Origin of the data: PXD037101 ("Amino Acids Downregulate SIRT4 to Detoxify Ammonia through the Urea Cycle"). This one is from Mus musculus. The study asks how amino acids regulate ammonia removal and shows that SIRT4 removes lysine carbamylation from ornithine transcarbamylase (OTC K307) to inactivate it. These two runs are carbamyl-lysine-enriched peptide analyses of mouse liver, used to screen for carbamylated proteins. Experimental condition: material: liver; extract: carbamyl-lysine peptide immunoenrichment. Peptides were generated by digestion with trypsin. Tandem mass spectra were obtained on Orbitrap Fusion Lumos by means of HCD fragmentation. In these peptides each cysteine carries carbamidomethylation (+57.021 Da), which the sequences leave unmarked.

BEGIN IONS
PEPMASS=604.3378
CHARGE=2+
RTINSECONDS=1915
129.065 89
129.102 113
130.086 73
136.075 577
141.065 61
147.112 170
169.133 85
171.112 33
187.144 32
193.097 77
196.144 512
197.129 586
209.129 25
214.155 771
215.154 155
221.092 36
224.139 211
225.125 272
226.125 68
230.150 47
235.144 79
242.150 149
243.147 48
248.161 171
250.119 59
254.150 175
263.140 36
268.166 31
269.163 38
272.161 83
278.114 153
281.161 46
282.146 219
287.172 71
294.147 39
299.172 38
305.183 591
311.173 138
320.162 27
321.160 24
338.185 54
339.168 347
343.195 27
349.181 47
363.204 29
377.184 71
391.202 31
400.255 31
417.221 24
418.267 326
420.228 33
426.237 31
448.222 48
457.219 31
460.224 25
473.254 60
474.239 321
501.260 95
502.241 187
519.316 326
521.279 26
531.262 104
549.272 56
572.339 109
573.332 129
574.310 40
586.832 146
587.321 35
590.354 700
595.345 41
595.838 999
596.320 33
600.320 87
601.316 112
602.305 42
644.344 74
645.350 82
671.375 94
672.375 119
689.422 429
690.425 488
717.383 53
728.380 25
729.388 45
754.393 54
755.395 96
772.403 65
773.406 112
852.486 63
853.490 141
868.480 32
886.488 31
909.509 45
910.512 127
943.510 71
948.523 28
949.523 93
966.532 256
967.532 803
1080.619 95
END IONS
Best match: QLGGYVATIGTK
Reliability: 0.99
Calculated monoisotopic mass: 1206.6608 Da | Precursor error: +0.2 ppm | Observed mass: 1206.661 Da | Order not fixed by the main ion series: Q1-L2
Peak identities:
129.102 y1-H2O
130.086 y1-NH3
136.075 imm. Y
147.112 y1
171.112 internal-LG
193.097 internal-GY-CO
214.155 a2
221.092 internal-GY
224.139 b2-H2O
225.125 b2-NH3
230.150 y2-H2O
235.144 internal-YV-CO
242.150 b2
248.161 y2
254.150 internal-VAT-H2O
263.140 internal-YV
272.161 internal-VAT
278.114 internal-GGY
281.161 b3-H2O
282.146 b3-NH3
287.172 y3-H2O
299.172 b3
305.183 y3
320.162 internal-GYV
338.185 b4-H2O
339.168 b4-NH3
377.184 internal-GGYV
391.202 internal-LGGY
400.255 y4-H2O
418.267 y4
519.316 y5
572.339 y6-H2O
573.332 y6-NH3
590.354 y6
600.320 b6-H2O
689.422 y7
772.403 b8-H2O
852.486 y8
909.509 y9
948.523 y10-H2O
966.532 y10